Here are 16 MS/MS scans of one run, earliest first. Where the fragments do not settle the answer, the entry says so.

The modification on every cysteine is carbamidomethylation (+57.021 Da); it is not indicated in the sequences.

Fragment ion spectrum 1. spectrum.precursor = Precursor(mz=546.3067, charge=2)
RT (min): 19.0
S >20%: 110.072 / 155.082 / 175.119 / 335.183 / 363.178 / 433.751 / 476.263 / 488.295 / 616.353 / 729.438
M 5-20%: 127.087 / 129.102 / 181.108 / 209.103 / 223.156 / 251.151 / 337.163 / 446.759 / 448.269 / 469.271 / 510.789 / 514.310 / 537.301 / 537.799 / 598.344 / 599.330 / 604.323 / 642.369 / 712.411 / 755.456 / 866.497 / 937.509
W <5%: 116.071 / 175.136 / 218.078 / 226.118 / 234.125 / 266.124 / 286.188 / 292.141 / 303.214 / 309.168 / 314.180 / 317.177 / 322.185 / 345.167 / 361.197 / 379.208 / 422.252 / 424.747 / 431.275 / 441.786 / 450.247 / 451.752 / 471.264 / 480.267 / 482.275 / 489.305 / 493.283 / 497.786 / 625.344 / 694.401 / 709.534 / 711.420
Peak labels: 110.07 -> H immonium, 127.09 -> a2, 155.08 -> b2, 175.12 -> y1, 181.11 -> int AH-CO, 209.10 -> int AH, 223.16 -> int HL-CO, 226.12 -> b3, 251.15 -> int HL, 266.12 -> int GAH, 286.19 -> y2-NH3, 303.21 -> y2, 322.19 -> int AHL, 335.18 -> a4, 345.17 -> b4-H2O, 363.18 -> b4, 379.21 -> int HLQ, 431.28 -> y4, 433.75 -> y8^2+, 448.27 -> a5, 450.25 -> b10-H2O^2+, 469.27 -> y9^2+, 471.26 -> y5-NH3, 476.26 -> b5, 488.30 -> y5, 497.79 -> y10^2+, 537.30 -> precursor-H2O^2+, 537.80 -> precursor-NH3^2+, 599.33 -> y6-NH3, 604.32 -> b6, 616.35 -> y6, 712.41 -> y7-NH3, 729.44 -> y7, 866.50 -> y8
Proposed peptide: (+26.02)-AGAHLQGGAKR, strong

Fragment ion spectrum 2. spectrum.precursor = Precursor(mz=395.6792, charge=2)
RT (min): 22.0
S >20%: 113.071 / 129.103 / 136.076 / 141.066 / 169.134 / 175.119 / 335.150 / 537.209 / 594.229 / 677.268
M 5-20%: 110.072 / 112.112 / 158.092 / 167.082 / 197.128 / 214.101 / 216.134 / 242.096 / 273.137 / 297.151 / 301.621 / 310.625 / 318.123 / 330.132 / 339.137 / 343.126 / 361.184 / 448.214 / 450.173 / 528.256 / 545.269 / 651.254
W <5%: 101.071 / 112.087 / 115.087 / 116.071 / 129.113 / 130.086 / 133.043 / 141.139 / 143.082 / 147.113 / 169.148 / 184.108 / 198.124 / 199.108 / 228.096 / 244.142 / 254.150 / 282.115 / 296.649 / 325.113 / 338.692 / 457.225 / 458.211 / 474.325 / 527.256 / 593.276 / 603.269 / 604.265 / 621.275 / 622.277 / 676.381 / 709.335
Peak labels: 112.09 -> R-NH3 immonium, 112.11 -> a1, 129.11 -> R immonium, 133.04 -> C(cam) immonium, 158.09 -> y1-NH3, 169.13 -> a2, 175.12 -> y1, 197.13 -> b2, 254.15 -> b3, 318.12 -> y2-NH3, 335.15 -> y2, 450.17 -> y3, 537.21 -> y4, 594.23 -> y5, 651.25 -> y6
Proposed peptide: (+26.02)-LGGSDCR, moderate

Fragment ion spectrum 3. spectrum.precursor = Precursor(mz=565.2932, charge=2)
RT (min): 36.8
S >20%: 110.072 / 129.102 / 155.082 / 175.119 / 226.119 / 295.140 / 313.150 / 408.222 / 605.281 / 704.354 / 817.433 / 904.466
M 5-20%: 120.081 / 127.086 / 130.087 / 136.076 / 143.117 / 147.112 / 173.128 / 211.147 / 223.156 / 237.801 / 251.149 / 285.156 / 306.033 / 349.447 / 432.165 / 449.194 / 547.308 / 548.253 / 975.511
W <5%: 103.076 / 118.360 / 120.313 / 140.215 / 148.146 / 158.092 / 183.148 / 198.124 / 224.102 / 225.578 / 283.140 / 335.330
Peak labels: 127.09 -> a2, 155.08 -> b2, 158.09 -> y1-NH3, 175.12 -> y1, 198.12 -> a3, 226.12 -> b3, 285.16 -> a4, 295.14 -> b4-H2O, 313.15 -> b4, 408.22 -> b5-H2O, 432.17 -> y3-NH3, 449.19 -> y3, 548.25 -> y4, 605.28 -> y5, 704.35 -> y6, 817.43 -> y7, 904.47 -> y8, 975.51 -> y9
Proposed peptide: (+26.02)-AGASIVGVNCR, strong

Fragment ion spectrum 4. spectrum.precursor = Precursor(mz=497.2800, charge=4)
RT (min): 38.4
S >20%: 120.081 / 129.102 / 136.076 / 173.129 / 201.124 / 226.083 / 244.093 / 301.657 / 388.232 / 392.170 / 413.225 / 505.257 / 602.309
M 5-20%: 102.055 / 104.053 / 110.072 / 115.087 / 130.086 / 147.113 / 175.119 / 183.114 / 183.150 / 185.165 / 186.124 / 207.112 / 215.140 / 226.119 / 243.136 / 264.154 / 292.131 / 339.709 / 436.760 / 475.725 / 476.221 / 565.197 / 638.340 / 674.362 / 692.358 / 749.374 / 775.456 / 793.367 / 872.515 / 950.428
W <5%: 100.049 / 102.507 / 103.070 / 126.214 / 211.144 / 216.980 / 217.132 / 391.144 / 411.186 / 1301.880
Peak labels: 110.07 -> H immonium, 136.08 -> Y immonium, 175.12 -> y1, 292.13 -> int GAY, 339.71 -> y6^2+, 388.23 -> y7^2+, 413.23 -> b4, 436.76 -> y8^2+, 638.34 -> b6, 775.46 -> y7, 872.52 -> y8
Proposed peptide: ARANPQLGAYAPPPHVIGR picked at isotope +1, strong

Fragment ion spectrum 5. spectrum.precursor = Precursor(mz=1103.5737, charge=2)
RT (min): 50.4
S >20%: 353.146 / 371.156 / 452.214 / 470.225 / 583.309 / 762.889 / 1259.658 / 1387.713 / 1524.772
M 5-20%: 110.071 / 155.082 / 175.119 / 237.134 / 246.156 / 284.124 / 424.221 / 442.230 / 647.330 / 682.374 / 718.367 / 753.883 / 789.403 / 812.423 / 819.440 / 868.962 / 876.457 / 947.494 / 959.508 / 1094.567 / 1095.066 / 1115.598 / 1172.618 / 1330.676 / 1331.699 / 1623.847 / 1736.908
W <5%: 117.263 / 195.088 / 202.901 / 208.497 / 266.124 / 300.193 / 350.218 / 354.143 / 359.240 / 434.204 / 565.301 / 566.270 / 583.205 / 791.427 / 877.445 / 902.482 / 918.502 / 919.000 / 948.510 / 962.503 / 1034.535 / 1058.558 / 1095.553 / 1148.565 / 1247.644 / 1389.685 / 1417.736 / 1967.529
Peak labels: 110.07 -> H immonium, 155.08 -> b2, 175.12 -> y1, 195.09 -> int HG, 237.13 -> int VH, 246.16 -> y2, 266.12 -> int HGA, 284.12 -> b3, 300.19 -> int SVL, 350.22 -> int LVH, 353.15 -> b4-H2O, 359.24 -> y3, 371.16 -> b4, 442.23 -> a5, 452.21 -> b5-H2O, 470.23 -> b5, 565.30 -> b6-H2O, 583.31 -> b6, 647.33 -> y5, 682.37 -> b7, 718.37 -> y6, 753.88 -> y16-H2O^2+, 762.89 -> y16^2+, 789.40 -> y7, 812.42 -> y17^2+, 819.44 -> b8, 868.96 -> y18^2+, 876.46 -> b9, 902.48 -> y8, 918.50 -> y19^2+, 919.00 -> y19^2+ 13C, 947.49 -> b10, 959.51 -> y9, 1034.54 -> b11, 1094.57 -> precursor-H2O^2+, 1095.07 -> precursor-NH3^2+, 1115.60 -> y11, 1148.57 -> b13, 1172.62 -> y12, 1247.64 -> b14, 1259.66 -> y13, 1330.68 -> y14, 1387.71 -> y15, 1417.74 -> b16, 1524.77 -> y16, 1623.85 -> y17, 1736.91 -> y18
Proposed peptide: (+26.02)-AGESVLVHGASGGVGLAACQIAR, strong

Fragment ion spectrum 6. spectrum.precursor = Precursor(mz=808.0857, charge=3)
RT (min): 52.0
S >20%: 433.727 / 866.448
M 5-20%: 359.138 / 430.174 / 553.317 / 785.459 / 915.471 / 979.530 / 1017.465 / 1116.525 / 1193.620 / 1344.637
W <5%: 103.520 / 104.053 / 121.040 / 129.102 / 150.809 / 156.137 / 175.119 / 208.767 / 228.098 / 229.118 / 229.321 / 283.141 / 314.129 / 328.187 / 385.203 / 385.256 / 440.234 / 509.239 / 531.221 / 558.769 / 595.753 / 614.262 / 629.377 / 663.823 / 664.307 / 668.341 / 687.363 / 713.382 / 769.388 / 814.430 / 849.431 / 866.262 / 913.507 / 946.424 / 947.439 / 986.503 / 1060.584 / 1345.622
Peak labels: 104.05 -> M immonium, 175.12 -> y1, 228.10 -> b3, 229.12 -> int LD, 328.19 -> int VLD, 359.14 -> b4, 385.20 -> y6^2+, 430.17 -> b5, 433.73 -> y7^2+, 440.23 -> y3, 509.24 -> b11^2+, 531.22 -> b6, 553.32 -> y4, 558.77 -> b12^2+, 614.26 -> b7-H2O, 663.82 -> b14-H2O^2+, 664.31 -> b14-NH3^2+, 668.34 -> y5, 769.39 -> y6, 849.43 -> y7-NH3, 866.45 -> y7, 946.42 -> b10, 979.53 -> y8, 1017.47 -> b11, 1060.58 -> y9-H2O, 1116.53 -> b12, 1193.62 -> y10, 1344.64 -> b14
Proposed peptide: (+42.01)-AGGMATTGKEAVLDVIPTDIHQR, strong

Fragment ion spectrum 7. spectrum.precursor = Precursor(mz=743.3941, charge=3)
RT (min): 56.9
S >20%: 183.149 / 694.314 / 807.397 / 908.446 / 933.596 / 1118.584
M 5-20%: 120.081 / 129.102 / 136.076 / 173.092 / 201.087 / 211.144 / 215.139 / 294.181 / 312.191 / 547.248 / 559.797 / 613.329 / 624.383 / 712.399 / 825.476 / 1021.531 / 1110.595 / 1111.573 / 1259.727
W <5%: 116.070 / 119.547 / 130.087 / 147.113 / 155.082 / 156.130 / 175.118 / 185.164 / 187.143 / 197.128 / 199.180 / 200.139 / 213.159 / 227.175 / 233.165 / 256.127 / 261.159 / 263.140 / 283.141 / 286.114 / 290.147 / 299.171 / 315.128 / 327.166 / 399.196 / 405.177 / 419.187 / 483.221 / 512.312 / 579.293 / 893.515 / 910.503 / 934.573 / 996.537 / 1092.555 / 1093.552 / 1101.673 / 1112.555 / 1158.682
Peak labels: no ion series assigned
Proposed peptide: no confident match

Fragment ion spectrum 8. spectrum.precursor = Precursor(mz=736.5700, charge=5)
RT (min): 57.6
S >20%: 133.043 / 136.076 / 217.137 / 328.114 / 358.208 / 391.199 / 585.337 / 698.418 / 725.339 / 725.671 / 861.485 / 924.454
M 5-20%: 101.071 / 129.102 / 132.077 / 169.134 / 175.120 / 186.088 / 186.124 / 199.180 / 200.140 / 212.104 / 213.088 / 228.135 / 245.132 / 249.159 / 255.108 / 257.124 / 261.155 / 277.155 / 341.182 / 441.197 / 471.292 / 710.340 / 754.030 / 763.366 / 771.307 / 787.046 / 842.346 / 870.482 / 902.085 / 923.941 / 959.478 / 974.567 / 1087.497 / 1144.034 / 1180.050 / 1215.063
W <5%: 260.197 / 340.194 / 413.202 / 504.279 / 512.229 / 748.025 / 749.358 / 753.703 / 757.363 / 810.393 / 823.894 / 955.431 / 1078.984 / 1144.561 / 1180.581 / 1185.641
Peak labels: 101.07 -> Q immonium, 129.10 -> y1-H2O, 133.04 -> C(cam) immonium, 136.08 -> Y immonium, 186.09 -> int AN, 200.14 -> int LN-CO, 212.10 -> int PN, 213.09 -> int PD, 217.14 -> a2, 228.14 -> int LN, 245.13 -> b2, 249.16 -> int IY-CO, 257.12 -> int QQ, 261.16 -> y2, 277.16 -> int IY, 328.11 -> int PDD, 341.18 -> y3-NH3, 358.21 -> y3, 391.20 -> int YLN, 413.20 -> int TVPD, 441.20 -> int PDDI, 471.29 -> y4, 504.28 -> int IYLN, 585.34 -> y5, 698.42 -> y6, 725.34 -> b18^3+, 725.67 -> b18^3+ 13C, 810.39 -> b21^3+, 823.89 -> b13^2+, 861.49 -> y7, 923.94 -> b15^2+, 974.57 -> y8, 1078.98 -> b18-NH3^2+, 1087.50 -> b18^2+, 1144.03 -> b19^2+
Proposed peptide: IMQQMSDHRYDKLTVPDDIAANCIYLNIPNK picked at isotope +2, moderate; IMQQMSDHRYDKLTVPDDIAAN(+0.98)CIYLNIPNK picked at isotope +1, very weak
Deamidation and a 13C precursor both add about 1 Da.

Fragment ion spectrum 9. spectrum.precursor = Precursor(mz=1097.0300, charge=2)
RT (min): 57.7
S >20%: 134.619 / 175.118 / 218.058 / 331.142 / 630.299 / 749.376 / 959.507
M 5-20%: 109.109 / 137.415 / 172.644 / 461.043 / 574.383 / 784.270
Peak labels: 218.06 -> b2, 331.14 -> b3, 749.38 -> y6, 959.51 -> y8
Proposed peptide: CGIIGEIGCSWPLTESERK picked at isotope +1, strong

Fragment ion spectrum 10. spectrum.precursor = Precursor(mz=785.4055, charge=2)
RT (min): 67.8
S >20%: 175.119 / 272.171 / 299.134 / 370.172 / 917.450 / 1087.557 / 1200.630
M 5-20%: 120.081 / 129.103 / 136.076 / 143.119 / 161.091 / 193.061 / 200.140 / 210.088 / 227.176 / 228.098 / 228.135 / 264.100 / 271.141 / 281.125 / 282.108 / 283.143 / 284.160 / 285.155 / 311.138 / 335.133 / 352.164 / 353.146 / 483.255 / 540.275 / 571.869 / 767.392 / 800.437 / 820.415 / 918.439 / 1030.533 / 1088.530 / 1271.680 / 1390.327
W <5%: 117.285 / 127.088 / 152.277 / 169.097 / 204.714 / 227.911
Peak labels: 120.08 -> F immonium, 136.08 -> Y immonium, 175.12 -> y1, 210.09 -> b2-H2O, 228.10 -> b2, 271.14 -> a3, 281.13 -> b3-H2O, 282.11 -> b3-NH3, 283.14 -> int YF-CO, 299.13 -> b3, 311.14 -> int YF, 352.16 -> b4-H2O, 353.15 -> b4-NH3, 370.17 -> b4, 483.26 -> b5, 540.28 -> b6, 917.45 -> y7, 1030.53 -> y8, 1087.56 -> y9, 1200.63 -> y10, 1271.68 -> y11
Proposed peptide: (+42.01)-QGAAIGIPYFTAYR, strong

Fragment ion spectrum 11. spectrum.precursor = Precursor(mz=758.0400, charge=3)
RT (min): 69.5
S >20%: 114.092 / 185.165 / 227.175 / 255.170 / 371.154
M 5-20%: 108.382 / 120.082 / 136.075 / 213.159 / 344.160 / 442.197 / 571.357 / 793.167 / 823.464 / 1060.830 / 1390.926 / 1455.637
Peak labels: 136.08 -> Y immonium, 227.18 -> b2
Proposed peptide: LLDSSPCAESGDALYYRVVR picked at isotope +1, weak

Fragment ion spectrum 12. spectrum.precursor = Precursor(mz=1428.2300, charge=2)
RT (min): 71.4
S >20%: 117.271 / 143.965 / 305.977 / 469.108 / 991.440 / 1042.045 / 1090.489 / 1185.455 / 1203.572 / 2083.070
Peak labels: 991.44 -> y9, 1042.05 -> y20^2+, 1090.49 -> y10, 1203.57 -> y11, 2083.07 -> y20
Proposed peptide: LQAEGCLPPSLTSVVVIVCGGNNINSR picked at isotope +1, weak; LQ(+0.98)AEGCLPPSLTSVVVIVCGGNNINSR, very weak
Deamidation and a 13C precursor both add about 1 Da.

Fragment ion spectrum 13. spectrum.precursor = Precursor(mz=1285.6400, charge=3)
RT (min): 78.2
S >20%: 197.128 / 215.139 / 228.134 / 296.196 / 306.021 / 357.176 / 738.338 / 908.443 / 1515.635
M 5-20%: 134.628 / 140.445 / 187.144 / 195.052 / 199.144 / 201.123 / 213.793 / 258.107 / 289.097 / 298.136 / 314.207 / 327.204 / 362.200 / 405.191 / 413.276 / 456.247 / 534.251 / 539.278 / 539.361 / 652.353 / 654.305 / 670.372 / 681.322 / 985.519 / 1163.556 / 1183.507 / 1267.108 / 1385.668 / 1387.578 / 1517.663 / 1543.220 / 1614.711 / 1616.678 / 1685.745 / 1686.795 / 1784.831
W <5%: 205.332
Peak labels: 187.14 -> a2, 197.13 -> b2-H2O, 199.14 -> int VV, 201.12 -> int TV, 215.14 -> b2, 228.13 -> int VQ, 258.11 -> int QE, 289.10 -> int CGA, 296.20 -> b3-H2O, 314.21 -> b3, 327.20 -> int VVQ, 357.18 -> int VQE, 362.20 -> y3, 413.28 -> b4, 456.25 -> int VVQE, 534.25 -> y5, 670.37 -> b6, 681.32 -> y6, 738.34 -> y7, 908.44 -> y9, 985.52 -> b9, 1183.51 -> y11, 1385.67 -> y27^2+, 1387.58 -> y13, 1515.64 -> y15, 1543.22 -> y30^2+, 1614.71 -> y16, 1685.75 -> y17, 1784.83 -> y18
Proposed peptide: ITVVQEVDTVEICGALKN(+0.98)VVAVGAGFCDGLGFGDNTK picked at isotope +1, moderate; ITVVQEVDTVEICGALKNVVAVGAGFCDGLGFGDNTK picked at isotope +2, very weak
Deamidation and a 13C precursor both add about 1 Da.

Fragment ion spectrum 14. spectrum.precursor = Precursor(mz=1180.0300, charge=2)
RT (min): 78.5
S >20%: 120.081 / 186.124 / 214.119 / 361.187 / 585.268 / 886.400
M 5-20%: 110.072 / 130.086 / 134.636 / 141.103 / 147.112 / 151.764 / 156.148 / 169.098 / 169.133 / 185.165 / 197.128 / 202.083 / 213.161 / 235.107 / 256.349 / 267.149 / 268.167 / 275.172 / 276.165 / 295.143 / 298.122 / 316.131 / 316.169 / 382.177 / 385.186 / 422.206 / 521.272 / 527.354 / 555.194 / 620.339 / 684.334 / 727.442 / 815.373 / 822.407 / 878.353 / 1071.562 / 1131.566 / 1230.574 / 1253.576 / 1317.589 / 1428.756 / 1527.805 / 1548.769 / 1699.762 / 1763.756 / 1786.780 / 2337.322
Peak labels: 120.08 -> F immonium, 130.09 -> y1-NH3, 147.11 -> y1, 186.12 -> a2, 214.12 -> b2, 235.11 -> int FS, 267.15 -> int FF-CO, 275.17 -> y3, 295.14 -> int FF, 298.12 -> int SPM-H2O, 316.13 -> int SPM, 316.17 -> int LAM, 361.19 -> b3, 382.18 -> int FFS, 422.21 -> y4, 521.27 -> y5-CH4SO, 585.27 -> y5, 620.34 -> y6-CH4SO, 684.33 -> y6, 815.37 -> y7, 886.40 -> y8, 1230.57 -> y11, 1317.59 -> y12, 1699.76 -> y16-CH4SO, 1763.76 -> y16
Proposed peptide: NVFFSPMSMSCALAMVYM(+15.99)GAK picked at isotope +1, very strong

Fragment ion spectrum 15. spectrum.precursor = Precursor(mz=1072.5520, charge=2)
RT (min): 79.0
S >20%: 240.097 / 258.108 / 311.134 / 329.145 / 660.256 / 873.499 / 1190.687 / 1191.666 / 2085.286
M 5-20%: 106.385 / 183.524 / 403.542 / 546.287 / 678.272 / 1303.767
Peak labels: 240.10 -> b2-H2O, 258.11 -> b2, 311.13 -> b3-H2O, 329.15 -> b3, 546.29 -> y5, 660.26 -> b6-H2O, 678.27 -> b6, 873.50 -> y8, 1190.69 -> y11, 1303.77 -> y12
Proposed peptide: (+42.01)-SQAYADYIGFILTLNEGVK, weak

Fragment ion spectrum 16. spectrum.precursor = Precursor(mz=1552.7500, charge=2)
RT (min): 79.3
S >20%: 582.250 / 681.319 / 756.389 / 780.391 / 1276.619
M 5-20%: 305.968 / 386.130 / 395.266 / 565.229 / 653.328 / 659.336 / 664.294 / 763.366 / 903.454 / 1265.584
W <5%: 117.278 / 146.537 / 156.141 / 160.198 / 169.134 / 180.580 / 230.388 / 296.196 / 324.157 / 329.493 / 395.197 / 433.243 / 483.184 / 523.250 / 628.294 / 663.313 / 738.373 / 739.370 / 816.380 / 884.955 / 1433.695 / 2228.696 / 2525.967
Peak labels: 296.20 -> int PVV, 324.16 -> int PPE, 386.13 -> b3, 395.27 -> int PVVV, 433.24 -> y4, 483.18 -> b4, 523.25 -> int PPEAQ, 565.23 -> b5-NH3, 582.25 -> b5, 653.33 -> a6, 659.34 -> y6, 663.31 -> b6-H2O, 664.29 -> b6-NH3, 681.32 -> b6, 738.37 -> y7-H2O, 756.39 -> y7, 763.37 -> b7-NH3, 780.39 -> b7, 903.45 -> y8, 1276.62 -> y11
Proposed peptide: (+42.01)-DNNPVVVLENELMYGVPFEFPPEAQSK, very weak

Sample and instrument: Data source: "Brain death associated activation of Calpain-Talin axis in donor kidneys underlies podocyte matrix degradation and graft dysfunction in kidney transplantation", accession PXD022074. This one is from Homo sapiens. The study asks whether proteolytic degradation of podocyte cytoskeletal proteins in kidneys donated after brain death relates to post-transplant graft dysfunction. Pooled donor kidney biopsies from suboptimal and good outcome groups were separated by SDS-PAGE, and gel lanes were cut into slices for protein topography and migration analysis (PROTOMAP). Each pool was run in two aliquot lanes. Experimental condition: run type: fraction series; material: kidney cortex biopsy, pooled; fraction: gel slice 16. Digestion enzyme: trypsin. The spectra were recorded on Q Exactive HF.